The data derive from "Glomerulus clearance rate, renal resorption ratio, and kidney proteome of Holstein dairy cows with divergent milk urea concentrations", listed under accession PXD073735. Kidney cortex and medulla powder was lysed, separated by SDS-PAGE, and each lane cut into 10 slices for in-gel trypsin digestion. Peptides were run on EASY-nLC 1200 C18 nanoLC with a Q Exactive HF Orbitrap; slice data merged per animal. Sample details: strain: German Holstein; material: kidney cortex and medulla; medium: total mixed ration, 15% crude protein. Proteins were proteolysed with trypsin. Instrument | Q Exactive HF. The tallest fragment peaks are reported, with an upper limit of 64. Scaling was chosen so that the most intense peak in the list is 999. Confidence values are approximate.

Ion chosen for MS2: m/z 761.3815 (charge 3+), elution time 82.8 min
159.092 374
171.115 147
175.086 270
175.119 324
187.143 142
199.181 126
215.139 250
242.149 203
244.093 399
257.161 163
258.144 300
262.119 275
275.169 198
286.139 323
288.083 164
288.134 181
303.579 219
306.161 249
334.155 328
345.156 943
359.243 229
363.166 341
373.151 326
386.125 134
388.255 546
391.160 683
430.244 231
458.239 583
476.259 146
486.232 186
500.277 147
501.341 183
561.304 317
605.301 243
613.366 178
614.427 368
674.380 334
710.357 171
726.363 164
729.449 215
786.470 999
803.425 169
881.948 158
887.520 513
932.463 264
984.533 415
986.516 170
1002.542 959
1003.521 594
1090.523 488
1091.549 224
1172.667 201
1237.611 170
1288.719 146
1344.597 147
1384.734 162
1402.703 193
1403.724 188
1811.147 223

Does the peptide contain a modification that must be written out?
No, none to report.

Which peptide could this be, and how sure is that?
GGFTIFWADDGLDTGDLLLQK
ID confidence: 99%
Not ruled out: -

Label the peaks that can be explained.
275.17 = y2 +QK, 388.26 = y3 +L, 501.34 = y4 +L, 614.43 = y5 +L, 729.45 = y6 +D, 786.47 = y7 +G, 887.52 = y8 +T, 1002.54 = y9 +D, 1172.67 = y11 +GL, 1402.70 = y13 +DD, 262.12 = b3 +GGF, 363.17 = b4 +T, 257.16 = y2-H2O, 258.14 = y2-NH3, 984.53 = y9-H2O, 345.16 = b4-H2O, 458.24 = b5-H2O, 605.30 = b6-H2O, 187.14 = internal TI-CO, 215.14 = internal TI, 242.15 = internal LQ, 286.14 = internal DGL, 288.08 = internal DDG, 306.16 = internal FW-CO, 334.16 = internal FW, 373.15 = internal WAD, 159.09 = W immonium